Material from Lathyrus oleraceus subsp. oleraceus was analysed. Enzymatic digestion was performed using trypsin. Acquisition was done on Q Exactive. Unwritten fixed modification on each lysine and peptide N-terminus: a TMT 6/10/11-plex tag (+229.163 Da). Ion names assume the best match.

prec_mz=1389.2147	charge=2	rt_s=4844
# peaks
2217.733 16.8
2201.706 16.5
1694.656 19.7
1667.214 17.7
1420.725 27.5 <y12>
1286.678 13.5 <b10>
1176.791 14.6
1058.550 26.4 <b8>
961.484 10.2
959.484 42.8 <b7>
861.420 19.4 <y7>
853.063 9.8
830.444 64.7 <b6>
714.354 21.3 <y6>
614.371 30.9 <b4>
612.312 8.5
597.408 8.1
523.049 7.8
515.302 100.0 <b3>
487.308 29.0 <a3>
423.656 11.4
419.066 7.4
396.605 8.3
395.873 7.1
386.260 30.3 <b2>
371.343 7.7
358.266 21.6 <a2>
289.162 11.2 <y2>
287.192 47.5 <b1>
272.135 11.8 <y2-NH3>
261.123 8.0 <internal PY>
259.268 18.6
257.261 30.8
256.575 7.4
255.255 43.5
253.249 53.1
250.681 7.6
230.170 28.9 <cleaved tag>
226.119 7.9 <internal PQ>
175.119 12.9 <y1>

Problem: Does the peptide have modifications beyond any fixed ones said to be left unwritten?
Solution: Nope.

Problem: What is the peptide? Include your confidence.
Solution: GVEVTDEVVEAPYSIVFPQAENR
ID confidence: confident, 99%
Other contenders: none

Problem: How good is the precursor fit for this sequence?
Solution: The computed m/z is 1389.2134; the error is therefore +0.9 ppm.